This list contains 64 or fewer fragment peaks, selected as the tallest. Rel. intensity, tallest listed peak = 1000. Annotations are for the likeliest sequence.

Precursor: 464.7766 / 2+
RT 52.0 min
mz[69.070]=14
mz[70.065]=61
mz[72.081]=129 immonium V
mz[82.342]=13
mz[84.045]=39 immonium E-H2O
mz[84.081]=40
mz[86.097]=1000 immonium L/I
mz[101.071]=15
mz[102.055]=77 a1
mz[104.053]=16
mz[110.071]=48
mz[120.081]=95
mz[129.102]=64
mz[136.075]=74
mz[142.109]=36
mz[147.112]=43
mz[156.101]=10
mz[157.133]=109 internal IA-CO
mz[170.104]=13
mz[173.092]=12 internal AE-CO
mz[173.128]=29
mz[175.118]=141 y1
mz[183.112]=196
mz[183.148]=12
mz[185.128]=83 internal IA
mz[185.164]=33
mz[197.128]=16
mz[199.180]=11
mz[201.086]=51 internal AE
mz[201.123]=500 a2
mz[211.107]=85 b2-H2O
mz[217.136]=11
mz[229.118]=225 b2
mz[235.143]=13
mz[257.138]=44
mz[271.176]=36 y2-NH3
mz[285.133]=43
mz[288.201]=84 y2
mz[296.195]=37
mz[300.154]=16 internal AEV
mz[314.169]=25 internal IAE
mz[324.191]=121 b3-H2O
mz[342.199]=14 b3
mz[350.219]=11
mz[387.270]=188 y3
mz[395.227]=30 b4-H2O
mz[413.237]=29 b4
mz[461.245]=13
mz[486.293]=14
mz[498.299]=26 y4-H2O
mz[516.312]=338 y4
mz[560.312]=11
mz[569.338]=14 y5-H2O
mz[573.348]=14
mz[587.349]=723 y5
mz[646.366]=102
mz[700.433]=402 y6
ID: EVIAEVLR
Confidence in the match: 99%
Other contenders: none
Molecular formula: C41H73N11O13
Calculated monoisotopic mass: 927.5389 Da
Mass error: -0.3 ppm
Bonds covered: 6 of 7
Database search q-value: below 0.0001
Precursor neutral mass: 927.539 Da
Residues the ladder does not order: E1-V2

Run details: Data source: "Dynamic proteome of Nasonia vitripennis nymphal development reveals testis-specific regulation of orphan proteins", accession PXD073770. The sample is from Nasonia vitripennis. Protease used: trypsin. MS used: Q Exactive HF.